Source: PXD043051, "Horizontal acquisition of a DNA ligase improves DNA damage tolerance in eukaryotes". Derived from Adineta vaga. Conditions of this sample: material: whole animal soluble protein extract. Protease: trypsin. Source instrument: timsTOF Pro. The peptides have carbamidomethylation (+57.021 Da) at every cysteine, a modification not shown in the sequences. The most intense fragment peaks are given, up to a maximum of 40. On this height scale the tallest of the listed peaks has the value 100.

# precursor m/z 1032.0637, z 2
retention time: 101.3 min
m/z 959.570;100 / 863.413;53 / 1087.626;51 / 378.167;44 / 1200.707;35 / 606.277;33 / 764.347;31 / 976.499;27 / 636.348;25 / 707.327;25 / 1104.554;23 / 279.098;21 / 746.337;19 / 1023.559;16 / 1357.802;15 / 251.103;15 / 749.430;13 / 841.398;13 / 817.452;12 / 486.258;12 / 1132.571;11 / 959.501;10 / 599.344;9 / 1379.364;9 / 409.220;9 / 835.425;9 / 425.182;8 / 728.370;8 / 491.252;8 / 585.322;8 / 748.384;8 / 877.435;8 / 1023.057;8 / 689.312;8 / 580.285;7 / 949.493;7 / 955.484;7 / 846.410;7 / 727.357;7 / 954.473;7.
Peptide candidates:
#1 DYVLDTGVLQPLLNIFSR [99%]
Modified residues: none | Molecular formula: C95H151N23O28 | Mass error: +1.4 ppm | Neutral mass: 2062.113 Da
Marked peaks:
m/z 959.570;100 <y8> / 863.413;53 <b8> / 1087.626;51 <y9> / 378.167;44 <b3> / 1200.707;35 <y10> / 606.277;33 <b5> / 764.347;31 <b7> / 976.499;27 <b9> / 636.348;25 <y5> / 707.327;25 <b6> / 1104.554;23 <b10> / 279.098;21 <b2> / 746.337;19 <b7-H2O> / 1023.559;16 <prec-NH3^2> / 1357.802;15 <?> / 251.103;15 <a2> / 749.430;13 <y6> / 841.398;13 <?> / 817.452;12 <?> / 486.258;12 <?> / 1132.571;11 <?> / 959.501;10 <?> / 599.344;9 <?> / 1379.364;9 <?> / 409.220;9 <y3> / 835.425;9 <a8> / 425.182;8 <?> / 728.370;8 <?> / 491.252;8 <b4> / 585.322;8 <?> / 748.384;8 <?> / 877.435;8 <?> / 1023.057;8 <prec-H2O^2> / 689.312;8 <b6-H2O> / 580.285;7 <?> / 949.493;7 <?> / 955.484;7 <?> / 846.410;7 <?> / 727.357;7 <?> / 954.473;7 <?>.